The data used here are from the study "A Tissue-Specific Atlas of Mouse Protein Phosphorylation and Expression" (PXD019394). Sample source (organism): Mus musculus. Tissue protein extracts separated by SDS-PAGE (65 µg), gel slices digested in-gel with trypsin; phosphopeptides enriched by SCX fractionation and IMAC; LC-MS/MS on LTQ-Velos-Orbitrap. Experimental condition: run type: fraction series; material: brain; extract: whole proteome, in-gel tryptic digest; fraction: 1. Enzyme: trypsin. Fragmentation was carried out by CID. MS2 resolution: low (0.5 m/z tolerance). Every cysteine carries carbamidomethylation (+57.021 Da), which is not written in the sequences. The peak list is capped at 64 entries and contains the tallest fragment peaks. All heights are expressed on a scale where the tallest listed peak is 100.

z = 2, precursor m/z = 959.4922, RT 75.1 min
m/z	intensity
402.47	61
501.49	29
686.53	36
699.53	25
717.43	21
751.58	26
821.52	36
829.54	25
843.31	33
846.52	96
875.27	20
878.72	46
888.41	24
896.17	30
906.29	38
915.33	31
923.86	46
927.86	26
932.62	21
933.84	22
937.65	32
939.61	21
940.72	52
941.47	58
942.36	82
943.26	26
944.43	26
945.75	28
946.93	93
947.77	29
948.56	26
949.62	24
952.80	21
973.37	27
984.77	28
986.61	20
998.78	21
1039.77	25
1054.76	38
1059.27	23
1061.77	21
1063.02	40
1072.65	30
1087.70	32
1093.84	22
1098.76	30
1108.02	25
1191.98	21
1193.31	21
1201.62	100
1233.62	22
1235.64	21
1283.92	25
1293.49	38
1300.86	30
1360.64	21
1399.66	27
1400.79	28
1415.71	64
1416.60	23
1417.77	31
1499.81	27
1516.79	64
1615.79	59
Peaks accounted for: 402.47 [y3 +VQR] | 501.49 [y4 +V] | 686.53 [y6 +NA] | 846.52 [y7 +C] | 1087.70 [y9 +QL] | 1201.62 [y10 +N] | 1300.86 [y11 +V] | 1415.71 [y12 +D] | 821.52 [y14++ +LI] | 717.43 [b6] | 1072.65 [b9 +NQL] | 1417.77 [b12 +CNA] | 1516.79 [b13 +V] | 1615.79 [b14 +V] | 829.54 [y7-NH3] | 699.53 [b6-H2O] | 941.47 [b8-H2O] | 1399.66 [b12-H2O] | 1400.79 [b12-NH3] | 1499.81 [b13-NH3] | 1416.60 [y12 M+1]
Likeliest peptide: EFLIDVNQLCNAVVQR 99%
Modified residues: only the fixed ones
Elemental formula: C83H136N24O26S
Matched intensity: 41%
Bonds covered: 10 of 15
Organism: Mus musculus
Observed mass: 1916.970 Da
Order not shown by the fragments: E1-F2, Q8-L9, N11-A12, Q15-R16